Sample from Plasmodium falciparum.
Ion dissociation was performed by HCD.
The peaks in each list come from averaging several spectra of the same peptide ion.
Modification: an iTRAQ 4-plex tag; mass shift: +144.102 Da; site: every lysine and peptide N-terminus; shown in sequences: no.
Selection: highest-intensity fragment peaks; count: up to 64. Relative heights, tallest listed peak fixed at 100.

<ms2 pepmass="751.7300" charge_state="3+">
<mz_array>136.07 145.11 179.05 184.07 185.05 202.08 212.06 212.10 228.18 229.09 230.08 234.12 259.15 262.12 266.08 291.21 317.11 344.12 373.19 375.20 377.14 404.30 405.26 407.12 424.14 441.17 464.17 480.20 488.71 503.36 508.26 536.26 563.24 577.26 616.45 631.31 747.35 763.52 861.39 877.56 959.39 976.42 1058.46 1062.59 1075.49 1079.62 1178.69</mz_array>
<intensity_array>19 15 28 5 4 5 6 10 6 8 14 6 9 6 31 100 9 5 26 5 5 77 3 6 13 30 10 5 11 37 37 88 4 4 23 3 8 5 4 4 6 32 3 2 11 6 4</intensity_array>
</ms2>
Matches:
1. NNYPNNDVVSDNFLVIK	99%
Formula: C95[13C]6H157N25[15N]2O31
Explained intensity: 83%
Order not fixed by the main ion series: P4-N5, S10-D11
Labelled peaks: y1 291.21, y2 404.30, y3 503.36, y4 616.45, y5 763.52, y6 877.56, y8 1079.62, y9 1178.69, b1 259.15, b2 373.19, b3 536.26, b5 747.35, b6 861.39, b7 976.42, b8 1075.49, y8-NH3 1062.59, b7-NH3 959.39, b8-NH3 1058.46, a3 508.26, int ND-CO 202.08, int PN 212.10, int NN 229.09, int ND 230.08, int NF-CO 234.12, int NF 262.12, int SDN 317.11, int NND 344.12, int NFL 375.20, int DNF 377.14, int PNND 441.17, int SDNF 464.17, immonium Y 136.07, tag ion 145.11